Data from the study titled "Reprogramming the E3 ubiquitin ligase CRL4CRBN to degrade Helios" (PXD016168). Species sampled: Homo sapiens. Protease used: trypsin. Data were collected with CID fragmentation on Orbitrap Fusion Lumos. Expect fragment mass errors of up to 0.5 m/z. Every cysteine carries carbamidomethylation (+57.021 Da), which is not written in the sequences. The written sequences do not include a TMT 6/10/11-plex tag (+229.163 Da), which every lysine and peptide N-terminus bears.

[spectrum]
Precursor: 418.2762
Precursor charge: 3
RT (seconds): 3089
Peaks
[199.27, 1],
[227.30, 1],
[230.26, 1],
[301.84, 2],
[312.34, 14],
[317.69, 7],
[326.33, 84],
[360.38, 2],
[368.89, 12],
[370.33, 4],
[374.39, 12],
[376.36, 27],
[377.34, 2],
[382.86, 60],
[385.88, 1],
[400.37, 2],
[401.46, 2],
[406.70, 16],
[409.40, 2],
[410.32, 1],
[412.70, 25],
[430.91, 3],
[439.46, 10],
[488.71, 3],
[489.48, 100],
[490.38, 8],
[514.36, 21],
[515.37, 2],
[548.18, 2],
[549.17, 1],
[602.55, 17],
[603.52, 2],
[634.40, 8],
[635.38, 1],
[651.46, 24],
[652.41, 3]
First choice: GINHLLK
ID confidence: very strong, 99%
Modified residues: only the fixed ones
Molecular formula: C52[13C]8H103N13[15N]2O13
Intensity explained: 83%
Cleavages seen: 4 of 6
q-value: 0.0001
Protein: DNA primase small subunit (PRIM1, P49642)
Taxon: Homo sapiens
Annotated peaks:
301.84 → y3²⁺
326.33 → b4²⁺
370.33 → y4²⁺
376.36 → y1
377.34 → y1 M+1
382.86 → b5²⁺
412.70 → precursor-H2O³⁺
439.46 → b6²⁺
489.48 → y2
490.38 → y2 M+1
514.36 → b3
515.37 → b3 M+1
602.55 → y3
603.52 → y3 M+1
634.40 → b4-NH3
635.38 → b4-NH3 M+1
651.46 → b4
652.41 → b4 M+1